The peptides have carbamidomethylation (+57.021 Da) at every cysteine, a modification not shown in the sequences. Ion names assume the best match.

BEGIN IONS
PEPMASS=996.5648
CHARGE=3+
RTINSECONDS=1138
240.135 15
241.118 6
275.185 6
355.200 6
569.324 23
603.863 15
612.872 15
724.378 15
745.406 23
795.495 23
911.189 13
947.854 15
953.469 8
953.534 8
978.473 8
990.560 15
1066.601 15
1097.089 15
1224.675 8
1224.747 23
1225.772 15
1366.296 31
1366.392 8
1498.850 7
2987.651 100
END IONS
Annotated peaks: {"y11": 1224.75, "y11++": 612.87, "y21++": 1097.09, "b3": 355.20, "b5": 569.32, "b7": 795.50, "y11-H2O++": 603.86, "b2-H2O": 240.14, "b2-NH3": 241.12, "precursor-H2O+++": 990.56}
What it could be:
1) KEPTILIHTSGTSVLGEPLDANKKPTLK - weak

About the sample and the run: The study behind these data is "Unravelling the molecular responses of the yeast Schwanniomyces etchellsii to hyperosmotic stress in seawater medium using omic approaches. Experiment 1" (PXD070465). Experimental condition: organism: Schwanniomyces etchellsii; strain: CECT 11406; material: yeast cells. Proteolysis: trypsin. Run on TripleTOF 6600+.